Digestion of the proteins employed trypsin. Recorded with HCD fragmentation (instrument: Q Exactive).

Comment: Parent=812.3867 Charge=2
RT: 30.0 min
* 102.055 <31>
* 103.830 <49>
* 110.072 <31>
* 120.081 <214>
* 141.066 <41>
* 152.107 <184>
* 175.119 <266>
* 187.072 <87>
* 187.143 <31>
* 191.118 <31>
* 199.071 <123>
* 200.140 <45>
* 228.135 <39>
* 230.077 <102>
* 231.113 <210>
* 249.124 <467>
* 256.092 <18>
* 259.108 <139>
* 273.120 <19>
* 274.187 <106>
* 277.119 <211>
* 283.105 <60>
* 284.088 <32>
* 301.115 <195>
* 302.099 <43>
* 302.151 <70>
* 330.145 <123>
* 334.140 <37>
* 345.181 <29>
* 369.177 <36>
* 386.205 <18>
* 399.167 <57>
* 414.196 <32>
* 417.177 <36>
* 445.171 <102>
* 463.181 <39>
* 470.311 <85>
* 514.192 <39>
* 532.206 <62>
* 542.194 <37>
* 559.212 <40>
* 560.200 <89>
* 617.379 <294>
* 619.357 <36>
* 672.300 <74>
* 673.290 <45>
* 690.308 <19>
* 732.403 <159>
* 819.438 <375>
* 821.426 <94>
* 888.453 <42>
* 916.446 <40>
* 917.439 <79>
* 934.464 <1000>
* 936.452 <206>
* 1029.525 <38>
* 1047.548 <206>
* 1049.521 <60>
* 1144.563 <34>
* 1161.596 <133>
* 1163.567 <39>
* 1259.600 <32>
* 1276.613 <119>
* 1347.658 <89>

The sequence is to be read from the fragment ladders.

Precursor neutral mass is 1622.759 Da (m/z 812.3867, charge state 2+).

Series: y; read from: C-terminus; start: water plus a proton (19.018):
y1 175.119: +156.101 = R
y2 274.187: +99.068 = V
y? 470.311: +196.124 = possibly P + V (order not shown)
y? 617.379: +147.068 = F
y? 732.403: +115.024 = D
y? 819.438: +87.035 = S
y? 934.464: +115.026 = D
y? 1047.548: +113.084 = L/I
y? 1161.596: +114.048 = N
y? 1276.613: +115.017 = D
y? 1347.658: +71.045 = A
Final y -> MH+: 276.11 = possibly E + F (order not shown)

b fragments, read from the N-terminus, starting with one proton (1.007):
b2 277.119: +276.112 = possibly E + F (order not shown)
b? 463.181: +186.062 = possibly W, or A + D, or E + G (order not shown)
b? 690.308: +227.127 = possibly A + R, or L/I + N, or Q + V (order not shown)

These singly charged ions give only part of the sequence: (276.112 Da)ADNLDSDF(196.124 Da)VR. Any L could be I.

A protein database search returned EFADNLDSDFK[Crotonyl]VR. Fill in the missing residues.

- EF: calculated 276.111, observed 276.112
- K[Crotonyl]: calculated 196.121, observed 196.124
The peptide's calculated mass is 1622.758 Da.

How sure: very high
What each peak is:
mz,ion
934.464,y7+
249.124,a2+
819.438,y6+
617.379,y4+
175.119,y1+
120.081,immonium F
277.119,b2+
1047.548,y8+
301.115,internal ADN
732.403,y5+
259.108,b2-H2O+
1161.596,y9+
330.145,b3-H2O+
1276.613,y10+
274.187,y2+
230.077,internal DN
445.171,b4-H2O+
560.200,b5-NH3+
1347.658,y11+
187.072,internal AD
470.311,y3+
917.439,y7-NH3+
672.300,b6-H2O+
200.140,internal NL-CO
673.290,b6-NH3+
559.212,b5-H2O+
916.446,y7-H2O+
228.135,internal NL
463.181,b4+
1029.525,y8-H2O+
334.140,internal FAD
1144.563,y9-NH3+
414.196,internal ADNL
1259.600,y10-NH3+
102.055,a1+
690.308,b6+